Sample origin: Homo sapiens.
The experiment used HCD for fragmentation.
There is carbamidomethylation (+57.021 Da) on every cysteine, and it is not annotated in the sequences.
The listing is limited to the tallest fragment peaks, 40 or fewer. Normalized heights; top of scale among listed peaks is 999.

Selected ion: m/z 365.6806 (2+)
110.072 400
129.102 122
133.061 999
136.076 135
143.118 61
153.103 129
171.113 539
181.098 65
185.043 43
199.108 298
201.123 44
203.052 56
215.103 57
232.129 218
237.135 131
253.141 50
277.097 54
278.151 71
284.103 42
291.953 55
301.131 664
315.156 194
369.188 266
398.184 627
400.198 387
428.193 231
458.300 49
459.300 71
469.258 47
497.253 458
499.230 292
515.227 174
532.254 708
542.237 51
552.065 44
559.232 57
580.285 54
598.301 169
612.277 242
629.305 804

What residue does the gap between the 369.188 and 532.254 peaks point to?
Taking the difference yields 163.066, in agreement with tyrosine (Y), residue mass 163.063.

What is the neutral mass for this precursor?
From (m/z − 1.00728) × 2 we get 729.347 Da.

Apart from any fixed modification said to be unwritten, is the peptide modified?
None to report.

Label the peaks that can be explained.
133.061: y(1), 629.305: y(5), 532.254: y(4), 301.131: internal YH, 398.184: internal PYH, 171.113: a(2), 497.253: internal PYHV, 110.072: H immonium, 400.198: internal YHV, 199.108: b(2), 499.230: b(4), 369.188: y(3), 612.277: y(5)-NH3, 232.129: y(2), 315.156: y(5)++, 515.227: y(4)-NH3, 598.301: b(5), 136.076: Y immonium, 237.135: internal HV, 181.098: b(2)-H2O, 215.103: y(2)-NH3, 580.285: b(5)-H2O

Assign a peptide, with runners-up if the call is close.
TPYHVN [99%]